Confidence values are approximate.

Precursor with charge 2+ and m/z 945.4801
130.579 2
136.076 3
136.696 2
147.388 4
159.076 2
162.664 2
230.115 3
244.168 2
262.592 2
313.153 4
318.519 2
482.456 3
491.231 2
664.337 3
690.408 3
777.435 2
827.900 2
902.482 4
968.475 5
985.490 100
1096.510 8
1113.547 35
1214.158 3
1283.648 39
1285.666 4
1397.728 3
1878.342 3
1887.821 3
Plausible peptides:
1) SAAYTLGIQPPISC(cam)QQR (prob. 0.90)
PTMs: carbamidomethylation on C14 | Elemental formula: C81H132N24O26S | Calculated monoisotopic mass: 1888.9465 Da | Mass error: -0.5 ppm | Matched intensity: 79% | Bonds covered: 6 of 16 | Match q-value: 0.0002 | Neutral mass: 1888.946 Da
Annotated peaks: 136.076 (imm(Y)) | 159.076 (b2) | 230.115 (b3) | 664.337 (b7) | 968.475 (y8-NH3) | 985.490 (y8) | 1096.510 (y9-NH3) | 1113.547 (y9) | 1283.648 (y11)

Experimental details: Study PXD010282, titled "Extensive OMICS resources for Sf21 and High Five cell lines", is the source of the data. The study covers Spodoptera frugiperda and Trichoplusia ni. Digestion: trypsin. Peaks come from MaxQuant's processed lists, in which most multiply charged fragments are given as 1+.